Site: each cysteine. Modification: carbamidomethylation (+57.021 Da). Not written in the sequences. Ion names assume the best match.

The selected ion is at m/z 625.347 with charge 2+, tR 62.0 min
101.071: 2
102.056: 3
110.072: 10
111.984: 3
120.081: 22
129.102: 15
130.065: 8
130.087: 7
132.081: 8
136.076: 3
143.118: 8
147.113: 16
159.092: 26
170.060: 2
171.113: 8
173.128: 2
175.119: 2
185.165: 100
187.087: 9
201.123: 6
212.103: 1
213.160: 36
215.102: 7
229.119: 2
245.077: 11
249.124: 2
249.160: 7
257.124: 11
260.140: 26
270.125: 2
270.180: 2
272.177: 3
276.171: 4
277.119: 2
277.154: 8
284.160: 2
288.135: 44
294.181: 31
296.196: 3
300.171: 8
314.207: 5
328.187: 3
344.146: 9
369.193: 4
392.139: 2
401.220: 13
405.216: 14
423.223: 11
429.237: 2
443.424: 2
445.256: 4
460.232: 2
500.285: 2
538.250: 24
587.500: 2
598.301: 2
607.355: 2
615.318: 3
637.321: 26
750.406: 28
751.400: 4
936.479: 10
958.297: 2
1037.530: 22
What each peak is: 147.113 -> y1 +K, 294.181 -> y2 +F, 423.223 -> y3 +E, 538.250 -> y4 +D, 637.321 -> y5 +V, 750.406 -> y6 +L, 936.479 -> y7 +W, 1037.530 -> y8 +T, 213.160 -> b2 +IV, 314.207 -> b3 +T, 500.285 -> b4 +W, 129.102 -> y1-H2O, 130.087 -> y1-NH3, 276.171 -> y2-H2O, 277.154 -> y2-NH3, 405.216 -> y3-H2O, 460.232 -> y7-NH3++, 296.196 -> b3-H2O, 185.165 -> a2, 173.128 -> internal VT-CO, 201.123 -> internal VT, 215.102 -> internal VD, 245.077 -> internal DE, 249.124 -> internal EF-CO, 260.140 -> internal TW-CO, 270.125 -> internal TW-H2O, 272.177 -> internal WL-CO, 277.119 -> internal EF, 288.135 -> internal TW, 300.171 -> internal WL, 328.187 -> internal LVD, 344.146 -> internal VDE, 401.220 -> internal TWL, 102.056 -> E immonium, 120.081 -> F immonium, 159.092 -> W immonium
Top hit: IVTWLVDEFK
Assignment confidence: 0.99
Calculated monoisotopic mass: 1248.6754 Da
Backbone bonds with an ion: 8 of 9
Neutral mass: 1248.679 Da
Residues the ladder does not order: I1-V2

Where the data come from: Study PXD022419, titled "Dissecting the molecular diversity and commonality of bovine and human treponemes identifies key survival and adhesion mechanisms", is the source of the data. Comparative genomics of bovine digital dermatitis treponemes, human treponemes and a bovine gastrointestinal treponeme, supported by shotgun proteomics of the sequenced strains grown in routine culture. Proteomes were used to confirm expression of genes unique to bovine strains, such as the phosphate utilisation cluster and the mannuronic acid sugar pathway. Experimental condition: organism: Treponema pedis; material: cell pellet. The protease here was trypsin. Data acquired on Q Exactive.